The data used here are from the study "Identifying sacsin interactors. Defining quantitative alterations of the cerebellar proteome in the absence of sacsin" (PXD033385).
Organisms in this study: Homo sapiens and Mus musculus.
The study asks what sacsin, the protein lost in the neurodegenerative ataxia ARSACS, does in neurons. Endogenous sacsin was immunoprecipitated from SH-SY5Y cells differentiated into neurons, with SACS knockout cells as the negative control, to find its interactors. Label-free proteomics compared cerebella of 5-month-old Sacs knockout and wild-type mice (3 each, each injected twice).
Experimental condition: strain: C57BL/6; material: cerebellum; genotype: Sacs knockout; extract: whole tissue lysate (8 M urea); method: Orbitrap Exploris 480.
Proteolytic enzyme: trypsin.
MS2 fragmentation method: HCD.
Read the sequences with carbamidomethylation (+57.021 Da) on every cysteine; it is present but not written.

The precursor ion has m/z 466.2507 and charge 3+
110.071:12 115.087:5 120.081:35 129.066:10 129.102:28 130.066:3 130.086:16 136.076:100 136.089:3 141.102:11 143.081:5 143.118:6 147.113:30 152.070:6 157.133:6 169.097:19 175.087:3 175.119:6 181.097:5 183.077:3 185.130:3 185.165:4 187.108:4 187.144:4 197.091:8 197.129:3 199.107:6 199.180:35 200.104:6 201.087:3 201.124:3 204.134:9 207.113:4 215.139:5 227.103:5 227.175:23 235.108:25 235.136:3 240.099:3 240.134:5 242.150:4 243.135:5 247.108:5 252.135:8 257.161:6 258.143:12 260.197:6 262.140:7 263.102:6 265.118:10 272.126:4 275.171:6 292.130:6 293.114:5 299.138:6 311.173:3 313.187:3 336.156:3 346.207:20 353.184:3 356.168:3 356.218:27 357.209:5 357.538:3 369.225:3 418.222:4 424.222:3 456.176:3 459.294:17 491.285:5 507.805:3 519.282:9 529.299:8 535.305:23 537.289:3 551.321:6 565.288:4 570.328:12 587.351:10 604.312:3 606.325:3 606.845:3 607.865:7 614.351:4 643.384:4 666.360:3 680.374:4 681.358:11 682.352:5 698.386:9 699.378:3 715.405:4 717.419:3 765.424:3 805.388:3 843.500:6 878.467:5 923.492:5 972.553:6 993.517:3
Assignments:
* 147.113 = y(1) +K
* 275.171 = y(2) +Q
* 346.207 = y(3) +A
* 459.294 = y(4) +L
* 587.351 = y(5) +Q
* 715.405 = y(6) +Q
* 878.467 = y(7) +Y
* 227.175 = b(2) +LI
* 356.218 = b(3) +E
* 519.282 = b(4) +Y
* 682.352 = b(5) +Y
* 129.102 = y(1)-H2O
* 130.086 = y(1)-NH3
* 257.161 = y(2)-H2O
* 258.143 = y(2)-NH3
* 570.328 = y(5)-NH3
* 698.386 = y(6)-NH3
* 199.180 = a(2)
* 491.285 = a(4)
* 157.133 = int LA-CO
* 185.130 = int LA
* 200.104 = int AQ
* 215.139 = int IE-CO
* 242.150 = int QL
* 243.135 = int IE
* 265.118 = int EY-CO
* 292.130 = int YQ
* 293.114 = int EY
* 313.187 = int QLA
* 456.176 = int EYY
* 136.076 = Imm-Y
Putative IDs:
- LIEYYQQLAQK	90%
Modified residues: none | Chemical formula: C65H101N15O19 | Theoretical neutral mass: 1395.7398 Da | Precursor mass error: -6.8 ppm | Cleavages seen: 9 of 10